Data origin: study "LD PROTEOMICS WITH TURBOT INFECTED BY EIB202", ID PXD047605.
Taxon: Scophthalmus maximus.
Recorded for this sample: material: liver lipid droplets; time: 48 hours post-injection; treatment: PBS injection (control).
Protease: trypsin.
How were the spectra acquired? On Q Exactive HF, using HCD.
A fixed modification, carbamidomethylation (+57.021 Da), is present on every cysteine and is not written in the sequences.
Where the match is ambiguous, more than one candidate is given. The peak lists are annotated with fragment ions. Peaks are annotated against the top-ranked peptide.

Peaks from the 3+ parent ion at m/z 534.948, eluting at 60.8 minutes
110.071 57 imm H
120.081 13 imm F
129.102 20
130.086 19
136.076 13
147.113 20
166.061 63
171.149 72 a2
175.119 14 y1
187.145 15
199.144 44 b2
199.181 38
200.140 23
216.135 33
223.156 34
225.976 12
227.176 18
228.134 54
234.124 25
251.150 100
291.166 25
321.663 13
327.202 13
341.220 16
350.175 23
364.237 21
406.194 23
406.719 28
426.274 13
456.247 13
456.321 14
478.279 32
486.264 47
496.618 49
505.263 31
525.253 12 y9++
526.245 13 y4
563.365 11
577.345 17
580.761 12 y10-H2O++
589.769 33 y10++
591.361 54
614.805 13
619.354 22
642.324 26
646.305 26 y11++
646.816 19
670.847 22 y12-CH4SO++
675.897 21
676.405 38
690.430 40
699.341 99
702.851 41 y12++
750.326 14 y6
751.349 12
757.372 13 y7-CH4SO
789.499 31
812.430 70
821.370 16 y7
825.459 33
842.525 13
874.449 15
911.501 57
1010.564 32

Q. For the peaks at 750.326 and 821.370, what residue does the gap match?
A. Here the gap is 71.044, a match for alanine (A) with its residue mass of 71.037.

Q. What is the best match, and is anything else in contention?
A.
1) VVLLEDLASHFGM[Oxidation]R | 0.99

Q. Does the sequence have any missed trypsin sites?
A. No.

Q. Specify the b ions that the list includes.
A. b2.

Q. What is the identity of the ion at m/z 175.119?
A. m/z 175.119 represents y1, namely the last residue (R), charge 1+.